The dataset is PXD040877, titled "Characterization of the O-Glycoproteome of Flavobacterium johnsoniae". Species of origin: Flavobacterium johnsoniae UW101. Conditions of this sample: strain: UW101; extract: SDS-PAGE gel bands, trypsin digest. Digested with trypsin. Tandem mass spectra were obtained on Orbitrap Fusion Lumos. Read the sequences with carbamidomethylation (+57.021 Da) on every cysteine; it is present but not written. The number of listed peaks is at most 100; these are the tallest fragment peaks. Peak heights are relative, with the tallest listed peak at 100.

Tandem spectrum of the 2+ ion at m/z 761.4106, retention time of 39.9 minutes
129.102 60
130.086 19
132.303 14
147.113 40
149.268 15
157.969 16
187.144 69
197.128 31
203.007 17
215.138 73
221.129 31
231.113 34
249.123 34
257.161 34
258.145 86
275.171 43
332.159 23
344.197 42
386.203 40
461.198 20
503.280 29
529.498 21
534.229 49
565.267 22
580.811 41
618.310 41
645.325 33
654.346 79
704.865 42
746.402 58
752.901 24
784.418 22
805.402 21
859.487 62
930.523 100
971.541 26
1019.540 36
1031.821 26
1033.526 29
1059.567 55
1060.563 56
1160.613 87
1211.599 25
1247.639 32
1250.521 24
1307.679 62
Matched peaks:
y8 930.523
y10 1160.613
y2-17 258.145
y11^2 654.346
b2 215.138
a2 187.144
y7 859.487
y11 1307.679
y1-18 129.102
y6 746.402
y9 13C 1060.563
y9 1059.567
y2 275.171
b3-18 344.197
y12^2 704.865
y5 618.310
y10^2 580.811
y3-18 386.203
y1 147.113
b9 1019.540
internal TF-18 231.113
y2-18 257.161
internal TF 249.123
b6-18 645.325
b11 1247.639
b2-18 197.128
internal TF-28 221.129
y4 503.280
precursor-17^2 752.901
y1-17 130.086
Likeliest peptide: LTFTEALKDVEQK
Posterior probability: 99%
Modifications: none
Matched intensity: 80%
Cleavages seen: 11 of 12
From protein: Mobilization protein (Fjoh_2634, A5FGL4)
Residues: 213-225
Species: Flavobacterium johnsoniae
Residues whose order the peaks leave open: V10-E11